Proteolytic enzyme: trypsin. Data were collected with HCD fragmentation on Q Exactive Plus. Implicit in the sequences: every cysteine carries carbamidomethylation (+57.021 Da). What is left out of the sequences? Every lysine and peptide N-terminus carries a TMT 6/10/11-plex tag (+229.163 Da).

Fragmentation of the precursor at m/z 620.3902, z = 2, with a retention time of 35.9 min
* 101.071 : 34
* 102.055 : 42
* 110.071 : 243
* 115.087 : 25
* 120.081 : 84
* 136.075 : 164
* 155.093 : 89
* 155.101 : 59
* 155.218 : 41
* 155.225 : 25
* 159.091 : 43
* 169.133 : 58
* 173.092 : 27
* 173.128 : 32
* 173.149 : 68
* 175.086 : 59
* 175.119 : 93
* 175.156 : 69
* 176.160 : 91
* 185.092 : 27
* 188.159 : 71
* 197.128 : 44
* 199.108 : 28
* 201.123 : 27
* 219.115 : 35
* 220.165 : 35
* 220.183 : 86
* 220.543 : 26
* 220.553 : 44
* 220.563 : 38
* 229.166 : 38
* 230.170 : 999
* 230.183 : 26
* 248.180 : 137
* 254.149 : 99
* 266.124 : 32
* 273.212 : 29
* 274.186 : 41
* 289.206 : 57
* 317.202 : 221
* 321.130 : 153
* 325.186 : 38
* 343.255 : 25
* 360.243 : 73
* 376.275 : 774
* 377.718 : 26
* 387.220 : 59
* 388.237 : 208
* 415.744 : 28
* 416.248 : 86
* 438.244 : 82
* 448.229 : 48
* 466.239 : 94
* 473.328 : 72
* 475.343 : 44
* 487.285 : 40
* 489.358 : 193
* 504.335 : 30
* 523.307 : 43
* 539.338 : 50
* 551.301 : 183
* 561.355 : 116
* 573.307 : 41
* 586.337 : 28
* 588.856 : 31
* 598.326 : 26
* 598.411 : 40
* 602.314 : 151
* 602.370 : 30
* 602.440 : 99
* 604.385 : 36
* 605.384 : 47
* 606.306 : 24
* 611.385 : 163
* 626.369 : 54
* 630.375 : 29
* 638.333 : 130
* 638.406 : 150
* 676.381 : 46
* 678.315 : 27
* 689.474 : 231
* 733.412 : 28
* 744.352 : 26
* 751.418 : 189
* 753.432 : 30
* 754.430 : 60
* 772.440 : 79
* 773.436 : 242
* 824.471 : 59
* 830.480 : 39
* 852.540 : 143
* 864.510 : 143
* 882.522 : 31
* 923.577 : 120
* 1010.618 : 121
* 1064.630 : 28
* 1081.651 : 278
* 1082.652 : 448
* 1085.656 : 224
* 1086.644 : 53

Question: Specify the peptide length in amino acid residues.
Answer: Number of residues: 7.

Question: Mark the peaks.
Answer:
ion	m/z
imm. Y	136.08
intact tag	230.17
a1	289.21
b1	317.20
a2	360.24
y1	376.28
b2	388.24
y2	489.36
a3	523.31
b3	551.30
y3	602.44
p-H2O²⁺	611.39
b4	638.33
y4	689.47
b5-H2O	733.41
b5	751.42
y5	852.54
y6	923.58

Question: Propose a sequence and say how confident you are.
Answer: SAYSLLK
Est. probability: 99%

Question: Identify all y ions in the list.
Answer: y1, y2, y3, y4, y5 and y6.

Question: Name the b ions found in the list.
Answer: b1, b2, b3, b4 and b5.

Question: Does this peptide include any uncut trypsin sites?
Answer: There are none.